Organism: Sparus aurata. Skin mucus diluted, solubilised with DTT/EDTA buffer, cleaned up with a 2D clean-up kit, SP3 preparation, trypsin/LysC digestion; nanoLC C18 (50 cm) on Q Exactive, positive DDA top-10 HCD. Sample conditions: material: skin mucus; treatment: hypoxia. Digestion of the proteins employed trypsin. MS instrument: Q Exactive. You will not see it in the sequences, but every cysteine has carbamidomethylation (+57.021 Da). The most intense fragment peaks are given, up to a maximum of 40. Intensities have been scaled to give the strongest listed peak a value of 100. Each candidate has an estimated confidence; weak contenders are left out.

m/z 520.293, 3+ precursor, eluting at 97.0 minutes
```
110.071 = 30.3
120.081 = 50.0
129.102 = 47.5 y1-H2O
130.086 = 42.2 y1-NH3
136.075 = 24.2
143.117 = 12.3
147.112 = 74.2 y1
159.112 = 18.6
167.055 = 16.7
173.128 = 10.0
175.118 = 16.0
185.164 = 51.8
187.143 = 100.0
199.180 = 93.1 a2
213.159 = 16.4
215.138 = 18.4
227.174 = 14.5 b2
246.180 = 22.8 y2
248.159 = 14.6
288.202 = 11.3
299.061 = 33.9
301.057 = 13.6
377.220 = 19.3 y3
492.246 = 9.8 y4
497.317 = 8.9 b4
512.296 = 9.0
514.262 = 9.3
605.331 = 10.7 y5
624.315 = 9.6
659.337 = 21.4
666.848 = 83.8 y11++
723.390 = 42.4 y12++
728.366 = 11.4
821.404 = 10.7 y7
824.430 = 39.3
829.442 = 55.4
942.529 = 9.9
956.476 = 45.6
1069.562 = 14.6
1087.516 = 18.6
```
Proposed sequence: LINRLQSEIDMVK
P(correct): 0.99
Mods: none; Calculated monoisotopic mass: 1557.8549 Da; Matched intensity: 41%; Cleavages seen: 9 of 12; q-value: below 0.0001; Protein: Keratin, type II cytoskeletal 8-like (LOC115583920, A0A671XHD7); Species: Sparus aurata; Neutral mass: 1557.857 Da; Order not fixed by the main ion series: N3-R4, L5-Q6, S7-E8